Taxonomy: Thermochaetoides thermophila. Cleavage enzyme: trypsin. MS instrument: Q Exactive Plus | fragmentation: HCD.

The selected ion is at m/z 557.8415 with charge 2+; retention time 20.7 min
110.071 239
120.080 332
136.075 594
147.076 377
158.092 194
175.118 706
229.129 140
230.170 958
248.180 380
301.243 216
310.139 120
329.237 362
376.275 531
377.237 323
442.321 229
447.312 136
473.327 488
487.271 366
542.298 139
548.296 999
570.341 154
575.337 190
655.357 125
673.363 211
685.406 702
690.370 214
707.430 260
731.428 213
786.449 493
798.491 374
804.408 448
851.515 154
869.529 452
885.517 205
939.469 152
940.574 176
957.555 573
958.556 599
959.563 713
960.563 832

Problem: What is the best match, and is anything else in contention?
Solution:
1. (tmt)-VLDQLAAR (99%)

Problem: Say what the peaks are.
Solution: 158.092 y1-NH3 | 175.118 y1 | 229.129 y2-NH3 | 230.170 intact tag | 301.243 a1 | 329.237 b1 | 442.321 b2 | 655.357 y6-H2O | 673.363 y6 | 685.406 b4 | 786.449 y7 | 798.491 b5 | 851.515 b6-H2O | 869.529 b6 | 940.574 b7

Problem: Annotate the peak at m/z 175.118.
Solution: Assignment for m/z 175.118: y1, i.e. the last residue (R), charge 1+.

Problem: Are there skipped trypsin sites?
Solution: No site was missed.